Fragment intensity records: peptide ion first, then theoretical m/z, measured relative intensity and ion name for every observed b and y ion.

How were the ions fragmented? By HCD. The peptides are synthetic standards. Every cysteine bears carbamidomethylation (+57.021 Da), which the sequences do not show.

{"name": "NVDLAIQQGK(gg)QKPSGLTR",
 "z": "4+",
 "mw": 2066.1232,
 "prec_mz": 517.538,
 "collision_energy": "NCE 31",
 "peakList": [[175.119,9,"y1"],[214.119,35,"b2"],[315.682,13,"y6++"],[329.146,12,"b3"],[379.730,5,"y7++"],[395.895,3,"y10+++"],[442.230,7,"b4"],[443.759,5,"y8++"],[446.272,3,"y4"],[513.267,18,"b5"],[518.962,18,"y13+++"],[533.304,10,"y5"],[542.641,20,"y14+++"],[564.828,12,"y9++"],[580.336,5,"y15+++"],[591.317,7,"b10++"],[593.339,88,"y10++"],[618.678,6,"y16+++"],[626.351,4,"b6"],[630.357,67,"y6"],[655.347,8,"b11++"],[657.368,59,"y11++"],[721.397,100,"y12++"],[758.452,10,"y7"],[777.939,76,"y13++"],[813.458,77,"y14++"],[886.510,9,"y8"],[1185.670,4,"y10"]]}

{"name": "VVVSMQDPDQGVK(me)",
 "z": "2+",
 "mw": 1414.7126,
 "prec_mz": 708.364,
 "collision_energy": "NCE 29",
 "peakList": [[161.128,5,"y1"],[199.144,88,"b2"],[298.213,16,"b3"],[317.218,8,"y3"],[385.245,15,"b4"],[445.277,19,"y4"],[450.725,5,"y8++"],[516.245,12,"y9++"],[559.761,5,"y10++"],[560.304,2,"y5"],[609.295,15,"y11++"],[644.344,4,"b6"],[657.357,97,"y6"],[759.371,5,"b7"],[772.384,46,"y7"],[900.442,55,"y8"],[1031.483,34,"y9"],[1118.515,100,"y10"],[1217.583,59,"y11"]]}

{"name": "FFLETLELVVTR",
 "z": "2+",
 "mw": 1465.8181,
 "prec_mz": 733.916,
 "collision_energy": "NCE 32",
 "peakList": [[175.119,9,"y1"],[276.167,12,"y2"],[295.144,100,"b2"],[375.235,22,"y3"],[408.228,18,"b3"],[474.303,22,"y4"],[537.271,5,"b4"],[587.388,35,"y5"],[638.318,2,"b5"],[716.430,57,"y6"],[829.514,47,"y7"],[880.445,1,"b7"],[930.562,87,"y8"],[1059.604,79,"y9"],[1172.688,77,"y10"],[1319.757,5,"y11"]]}

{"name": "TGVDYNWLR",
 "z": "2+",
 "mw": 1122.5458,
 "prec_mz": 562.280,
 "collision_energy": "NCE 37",
 "peakList": [[159.076,35,"b2"],[175.119,22,"y1"],[258.145,5,"b3"],[288.203,9,"y2"],[373.172,5,"b4"],[474.282,13,"y3"],[588.325,25,"y4"],[751.389,64,"y5"],[866.416,100,"y6"],[965.484,16,"y7"],[1022.505,19,"y8"]]}

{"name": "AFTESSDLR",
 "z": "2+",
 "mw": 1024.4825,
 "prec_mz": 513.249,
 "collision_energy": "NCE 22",
 "peakList": [[219.113,40,"b2"],[288.203,20,"y2"],[320.160,13,"b3"],[403.230,2,"y3"],[404.196,38,"y7++"],[449.203,3,"b4"],[477.730,12,"y8++"],[490.262,10,"y4"],[536.235,2,"b5"],[577.294,38,"y5"],[706.337,29,"y6"],[738.294,2,"b7"],[807.384,100,"y7"]]}

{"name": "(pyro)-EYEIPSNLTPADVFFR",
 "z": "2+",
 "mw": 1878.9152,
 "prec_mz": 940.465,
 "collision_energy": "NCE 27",
 "peakList": [[175.119,3,"y1"],[275.103,13,"b2"],[322.187,3,"y2"],[404.145,41,"b3"],[469.256,9,"y3"],[517.229,10,"b4"],[568.324,7,"y4"],[614.282,1,"b5"],[682.354,100,"y12++"],[683.351,3,"y5"],[738.896,6,"y13++"],[754.388,1,"y6"],[851.441,82,"y7"],[928.441,12,"b8"],[952.489,44,"y8"],[1029.489,2,"b9"],[1065.573,10,"y9"],[1179.616,8,"y10"],[1266.648,7,"y11"],[1363.700,83,"y12"]]}

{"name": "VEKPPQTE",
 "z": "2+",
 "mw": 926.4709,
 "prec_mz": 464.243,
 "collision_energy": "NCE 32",
 "peakList": [[148.060,16,"y1"],[229.118,19,"b2"],[249.108,23,"y2"],[340.192,3,"b6++"],[454.266,2,"b4"],[474.219,12,"y4"],[551.319,1,"b5"],[571.272,100,"y5"],[679.377,8,"b6"],[699.367,55,"y6"],[780.425,1,"b7"],[828.410,29,"y7"]]}

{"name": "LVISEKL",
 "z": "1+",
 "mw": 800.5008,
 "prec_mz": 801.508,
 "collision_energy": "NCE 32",
 "peakList": [[213.160,100,"b2"],[260.197,79,"y2"],[326.244,27,"b3"],[389.239,21,"y3"],[413.276,19,"b4"],[476.271,70,"y4"],[542.318,13,"b5"],[589.356,47,"y5"],[688.424,13,"y6"]]}

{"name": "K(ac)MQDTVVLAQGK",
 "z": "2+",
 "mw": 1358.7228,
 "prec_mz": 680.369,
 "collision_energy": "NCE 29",
 "peakList": [[147.113,4,"y1"],[204.134,27,"y2"],[302.153,62,"b2"],[332.193,27,"y3"],[403.230,52,"y4"],[422.715,2,"b7++"],[430.212,28,"b3"],[516.314,52,"y5"],[529.796,4,"y10++"],[545.239,16,"b4"],[595.316,3,"y11++"],[615.382,46,"y6"],[646.286,8,"b5"],[714.451,22,"y7"],[745.355,7,"b6"],[815.499,31,"y8"],[844.423,9,"b7"],[930.525,57,"y9"],[957.507,5,"b8"],[1028.544,3,"b9"],[1058.584,100,"y10"],[1189.625,29,"y11"]]}

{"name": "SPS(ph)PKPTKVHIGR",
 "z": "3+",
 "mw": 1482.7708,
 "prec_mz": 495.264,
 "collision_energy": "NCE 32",
 "peakList": [[175.119,10,"y1"],[185.092,11,"b2"],[232.140,18,"y2"],[241.645,75,"y4++"],[291.180,33,"y5++"],[345.224,53,"y3"],[352.090,4,"b3"],[355.227,3,"y6++"],[405.751,6,"y7++"],[454.277,82,"y8++"],[482.283,100,"y4"],[518.325,14,"y9++"],[566.851,58,"y10++"],[581.352,35,"y5"],[709.447,7,"y6"],[810.494,4,"y7"],[907.547,52,"y8"],[1035.642,3,"y9"]]}

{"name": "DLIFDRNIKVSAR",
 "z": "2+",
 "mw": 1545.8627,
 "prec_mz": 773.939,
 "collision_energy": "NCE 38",
 "peakList": [[175.119,55,"y1"],[229.118,49,"b2"],[246.156,6,"y2"],[333.188,16,"y3"],[342.202,12,"b3"],[432.257,12,"y4"],[472.293,75,"y8++"],[489.271,2,"b4"],[529.807,5,"y9++"],[560.352,15,"y5"],[603.341,5,"y10++"],[607.848,7,"b10++"],[651.364,9,"b11++"],[659.883,4,"y11++"],[673.436,9,"y6"],[716.425,100,"y12++"],[760.399,7,"b6"],[787.478,20,"y7"],[874.442,8,"b7"],[987.526,9,"b8"],[1115.621,11,"b9"],[1214.689,3,"b10"],[1301.721,8,"b11"],[1372.758,5,"b12"]]}

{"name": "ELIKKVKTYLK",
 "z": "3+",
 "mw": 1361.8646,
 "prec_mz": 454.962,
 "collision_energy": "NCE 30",
 "peakList": [[147.113,64,"y1"],[243.134,23,"b2"],[260.197,18,"y2"],[326.705,9,"y5++"],[423.260,18,"y3"],[440.287,23,"y7++"],[504.334,82,"y8++"],[524.308,50,"y4"],[552.345,14,"b9++"],[560.876,100,"y9++"],[608.887,50,"b10++"],[617.418,23,"y10++"],[652.403,32,"y5"],[751.471,27,"y6"],[879.566,27,"y7"]]}